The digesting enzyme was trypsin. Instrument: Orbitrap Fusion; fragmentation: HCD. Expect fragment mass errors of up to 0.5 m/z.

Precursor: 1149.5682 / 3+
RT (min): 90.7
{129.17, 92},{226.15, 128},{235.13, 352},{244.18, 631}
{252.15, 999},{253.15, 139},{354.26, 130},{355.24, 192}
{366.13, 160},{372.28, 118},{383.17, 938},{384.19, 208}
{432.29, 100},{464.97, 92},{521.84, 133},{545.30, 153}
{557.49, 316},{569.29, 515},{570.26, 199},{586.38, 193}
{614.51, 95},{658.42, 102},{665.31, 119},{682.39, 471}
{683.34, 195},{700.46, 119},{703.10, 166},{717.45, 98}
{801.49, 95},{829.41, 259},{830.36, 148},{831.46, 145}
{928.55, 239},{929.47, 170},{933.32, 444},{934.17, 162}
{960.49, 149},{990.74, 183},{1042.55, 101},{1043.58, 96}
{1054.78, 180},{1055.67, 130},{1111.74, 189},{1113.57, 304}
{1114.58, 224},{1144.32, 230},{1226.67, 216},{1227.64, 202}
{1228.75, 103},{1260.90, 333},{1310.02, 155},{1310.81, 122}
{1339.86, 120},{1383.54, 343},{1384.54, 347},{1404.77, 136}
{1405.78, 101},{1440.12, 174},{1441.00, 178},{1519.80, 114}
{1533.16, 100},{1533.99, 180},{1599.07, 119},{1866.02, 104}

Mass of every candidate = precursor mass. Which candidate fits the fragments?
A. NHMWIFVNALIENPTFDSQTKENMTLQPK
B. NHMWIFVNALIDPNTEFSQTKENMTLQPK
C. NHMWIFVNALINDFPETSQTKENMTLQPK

The answer is A. Matches (b and y ions) = 28 for A, 26 for B and 26 for C.

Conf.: high, 99%
Fragment annotation: 244.18: y2 | 372.28: y3 | 586.38: y5 | 717.45: y6 | 960.49: y8 | 1404.77: y12 | 703.10: y12++ | 1519.80: y13 | 933.32: y16++ | 1054.78: y18++ | 1310.02: y23++ | 1383.54: y24++ | 1440.12: y25++ | 1533.16: y26++ | 252.15: b2 | 383.17: b3 | 569.29: b4 | 682.39: b5 | 829.41: b6 | 928.55: b7 | 464.97: b7++ | 1042.55: b8 | 521.84: b8++ | 1113.57: b9 | 557.49: b9++ | 1226.67: b10 | 1339.86: b11 | 129.17: y1-H2O | 226.15: y2-H2O | 354.26: y3-H2O | 700.46: y6-NH3 | 235.13: b2-NH3 | 366.13: b3-NH3 | 665.31: b5-NH3 | 355.24: a3 or y3-NH3 | 384.19: b3 isotope | 570.26: b4 isotope | 683.34: b5 isotope | 830.36: b6 isotope | 929.47: b7 isotope | 1114.58: b9 isotope | 1227.64: b10 isotope | 1405.78: y12 isotope